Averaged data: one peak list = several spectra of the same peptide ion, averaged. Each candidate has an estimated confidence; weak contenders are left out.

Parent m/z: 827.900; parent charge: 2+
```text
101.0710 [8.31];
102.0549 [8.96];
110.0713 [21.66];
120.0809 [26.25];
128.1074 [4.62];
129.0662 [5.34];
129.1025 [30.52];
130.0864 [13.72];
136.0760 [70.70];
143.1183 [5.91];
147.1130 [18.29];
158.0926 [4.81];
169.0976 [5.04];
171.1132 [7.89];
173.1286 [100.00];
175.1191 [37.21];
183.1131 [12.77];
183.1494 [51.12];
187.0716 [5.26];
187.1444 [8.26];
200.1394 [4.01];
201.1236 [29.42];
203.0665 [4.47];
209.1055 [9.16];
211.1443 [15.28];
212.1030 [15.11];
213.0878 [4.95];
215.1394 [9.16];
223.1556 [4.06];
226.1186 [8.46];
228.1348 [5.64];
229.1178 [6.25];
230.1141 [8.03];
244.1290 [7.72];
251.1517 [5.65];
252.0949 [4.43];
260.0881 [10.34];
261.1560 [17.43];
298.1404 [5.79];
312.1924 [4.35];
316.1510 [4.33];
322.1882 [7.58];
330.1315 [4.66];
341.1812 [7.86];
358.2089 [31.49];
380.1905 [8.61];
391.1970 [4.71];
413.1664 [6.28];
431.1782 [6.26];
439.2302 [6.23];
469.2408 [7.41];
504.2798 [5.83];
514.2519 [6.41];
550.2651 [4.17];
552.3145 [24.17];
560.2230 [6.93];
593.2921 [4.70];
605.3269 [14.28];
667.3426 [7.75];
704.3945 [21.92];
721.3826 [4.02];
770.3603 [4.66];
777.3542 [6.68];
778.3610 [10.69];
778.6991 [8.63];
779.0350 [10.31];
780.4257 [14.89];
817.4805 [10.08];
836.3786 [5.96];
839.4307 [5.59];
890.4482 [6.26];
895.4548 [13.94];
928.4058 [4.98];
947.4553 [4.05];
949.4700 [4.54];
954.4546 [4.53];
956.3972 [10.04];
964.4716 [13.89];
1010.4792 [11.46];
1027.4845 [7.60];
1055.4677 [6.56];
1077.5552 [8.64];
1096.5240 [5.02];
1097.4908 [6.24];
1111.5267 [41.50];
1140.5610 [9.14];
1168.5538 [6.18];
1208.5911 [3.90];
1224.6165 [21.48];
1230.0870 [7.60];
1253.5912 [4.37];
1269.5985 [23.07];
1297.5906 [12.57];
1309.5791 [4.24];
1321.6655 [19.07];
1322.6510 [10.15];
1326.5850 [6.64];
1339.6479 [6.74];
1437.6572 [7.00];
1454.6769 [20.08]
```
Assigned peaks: {"147.1130": "y1", "261.1560": "y2", "358.2089": "y3", "964.4716": "y8", "1077.5552": "y9", "1224.6165": "y10", "1339.6479": "y11", "1454.6769": "y12", "201.1236": "b2", "316.1510": "b3", "431.1782": "b4", "956.3972": "b8", "1055.4677": "b9", "1168.5538": "b10", "1297.5906": "b11", "129.1025": "y1-H2O", "130.0864": "y1-NH3", "244.1290": "y2-NH3", "341.1812": "y3-NH3", "469.2408": "y4-H2O", "1437.6572": "y12-NH3", "183.1131": "b2-H2O", "298.1404": "b3-H2O", "413.1664": "b4-H2O", "173.1286": "a2", "928.4058": "a8", "1027.4845": "a9", "1140.5610": "a10", "1269.5985": "a11", "330.1315": "int(VDD)", "102.0549": "immonium E", "120.0809": "immonium F"}
Shortlist:
- TVDDFINEVIEPNK and a sodium ion in place of a proton (+21.982 Da), position not fixed by the fragments 99%
Protein: Uncharacterized protein YggL (yggL, P38521); Taxon: Escherichia coli

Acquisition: Sample origin: Escherichia coli. Fragmentation technique: HCD.